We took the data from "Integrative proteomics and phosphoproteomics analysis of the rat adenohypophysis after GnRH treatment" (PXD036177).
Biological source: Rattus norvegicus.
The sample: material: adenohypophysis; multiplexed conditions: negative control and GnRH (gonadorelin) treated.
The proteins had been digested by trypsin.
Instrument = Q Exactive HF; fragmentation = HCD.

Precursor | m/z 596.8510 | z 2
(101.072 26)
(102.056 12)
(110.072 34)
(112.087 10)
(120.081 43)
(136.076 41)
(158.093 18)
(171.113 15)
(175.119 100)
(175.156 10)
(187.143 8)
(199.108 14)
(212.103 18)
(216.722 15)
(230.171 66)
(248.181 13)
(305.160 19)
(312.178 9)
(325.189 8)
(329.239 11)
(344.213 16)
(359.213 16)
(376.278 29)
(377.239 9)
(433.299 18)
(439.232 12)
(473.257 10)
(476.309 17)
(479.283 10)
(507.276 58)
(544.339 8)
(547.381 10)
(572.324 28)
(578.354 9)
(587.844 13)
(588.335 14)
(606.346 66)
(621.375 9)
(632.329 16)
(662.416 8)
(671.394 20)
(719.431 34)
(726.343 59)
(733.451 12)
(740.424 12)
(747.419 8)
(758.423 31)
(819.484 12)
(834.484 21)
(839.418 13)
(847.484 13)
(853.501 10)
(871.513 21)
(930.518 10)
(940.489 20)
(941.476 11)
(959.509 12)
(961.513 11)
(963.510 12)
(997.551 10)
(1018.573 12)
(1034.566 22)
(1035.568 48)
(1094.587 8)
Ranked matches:
#1 (tmt)-ENVVSLFR - 99%
Molecular formula: C51[13C]4H90N13[15N]O15
Error: +5.0 ppm
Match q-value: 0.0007
Neutral mass: 1191.687 Da
Residues whose order the peaks leave open: none
Ions assigned: 102.056: immonium E, 112.087: immonium R-NH3, 120.081: immonium F, 158.093: y1-NH3+, 175.119: y1+, 230.171: tag ion, 305.160: y2-NH3+, 359.213: b1+, 473.257: b2+, 572.324: b3+, 587.844: p-H2O++, 588.335: p-NH3++, 621.375: y5+, 671.394: b4+, 740.424: b5-H2O+, 758.423: b5+, 834.484: y7+, 853.501: b6-H2O+, 871.513: b6+, 1018.573: b7+